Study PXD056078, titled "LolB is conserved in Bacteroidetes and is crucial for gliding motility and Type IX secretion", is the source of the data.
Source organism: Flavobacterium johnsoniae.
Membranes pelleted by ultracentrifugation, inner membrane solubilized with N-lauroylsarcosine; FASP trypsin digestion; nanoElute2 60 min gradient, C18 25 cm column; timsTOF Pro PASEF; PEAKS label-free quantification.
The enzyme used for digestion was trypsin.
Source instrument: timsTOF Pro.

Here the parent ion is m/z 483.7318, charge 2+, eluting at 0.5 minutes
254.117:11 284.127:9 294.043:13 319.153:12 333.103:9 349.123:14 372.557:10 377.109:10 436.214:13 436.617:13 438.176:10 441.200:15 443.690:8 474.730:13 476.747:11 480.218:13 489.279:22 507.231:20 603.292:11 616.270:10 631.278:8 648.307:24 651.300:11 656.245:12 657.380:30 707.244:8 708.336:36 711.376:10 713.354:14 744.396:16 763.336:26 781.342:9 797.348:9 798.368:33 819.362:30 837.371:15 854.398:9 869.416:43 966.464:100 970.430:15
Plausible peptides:
#1 PADNHLDGK (prob. 0.98)
Molecular formula: C40H63N13O15
Theoretical neutral mass: 965.4567 Da
Error: -7.9 ppm
Bond coverage: 5 of 8
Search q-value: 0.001
Stretches of unproven order: N4-L6, G8-K9
Annotation: 966.464: prec, 869.416: y8, 798.368: y7, 763.336: b7, 648.307: b6, 474.730: prec-H2O^2+, 480.218: int. DNHL, 438.176: int. ADNH, 284.127: b3, 781.342: y7-NH3, 631.278: b6-NH3